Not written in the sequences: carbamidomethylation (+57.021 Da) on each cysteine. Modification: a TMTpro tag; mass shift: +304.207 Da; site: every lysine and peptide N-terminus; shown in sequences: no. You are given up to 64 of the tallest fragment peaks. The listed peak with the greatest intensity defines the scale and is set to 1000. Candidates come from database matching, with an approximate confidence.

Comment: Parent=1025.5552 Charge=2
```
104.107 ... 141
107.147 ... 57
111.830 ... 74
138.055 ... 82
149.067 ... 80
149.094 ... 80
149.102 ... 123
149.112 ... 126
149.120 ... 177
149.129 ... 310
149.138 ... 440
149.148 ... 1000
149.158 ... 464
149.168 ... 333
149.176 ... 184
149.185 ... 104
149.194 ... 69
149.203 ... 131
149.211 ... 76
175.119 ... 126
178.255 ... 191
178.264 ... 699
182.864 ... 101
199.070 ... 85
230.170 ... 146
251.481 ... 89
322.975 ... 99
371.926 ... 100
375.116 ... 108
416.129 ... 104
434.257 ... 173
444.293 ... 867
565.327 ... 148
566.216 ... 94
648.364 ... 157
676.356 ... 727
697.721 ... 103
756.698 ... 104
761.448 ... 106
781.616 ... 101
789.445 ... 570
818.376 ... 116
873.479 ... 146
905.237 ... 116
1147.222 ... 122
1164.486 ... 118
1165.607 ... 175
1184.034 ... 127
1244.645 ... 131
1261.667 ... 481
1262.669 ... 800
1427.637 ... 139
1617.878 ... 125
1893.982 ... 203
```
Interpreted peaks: 175.12 y1; 444.29 y4; 873.48 y8; 1261.67 y12; 434.26 b1; 676.36 b4; 789.45 b5; 1244.65 y12-NH3; 648.36 a4; 761.45 a5
First choice: EGGQLPPGHSVQDGVLR, 0.90
Modified residues: only the fixed ones; Molecular formula: C82[13C]7H145N25[15N]2O28; Calculated monoisotopic mass: 2049.0928 Da; Intensity explained: 29%; Cleavages seen: 6 of 16; From protein: Basement membrane-specific heparan sulfate proteoglycan core protein (Hspg2, Q05793); Position in protein: 2757-2773; Taxon: Mus musculus; Neutral mass: 2049.096 Da

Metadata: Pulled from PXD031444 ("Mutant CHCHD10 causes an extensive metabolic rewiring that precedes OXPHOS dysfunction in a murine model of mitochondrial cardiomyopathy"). Sample: Mus musculus. Sample conditions: material: heart. Protease for the digest: trypsin. Spectra were recorded on Orbitrap Fusion Lumos using HCD fragmentation.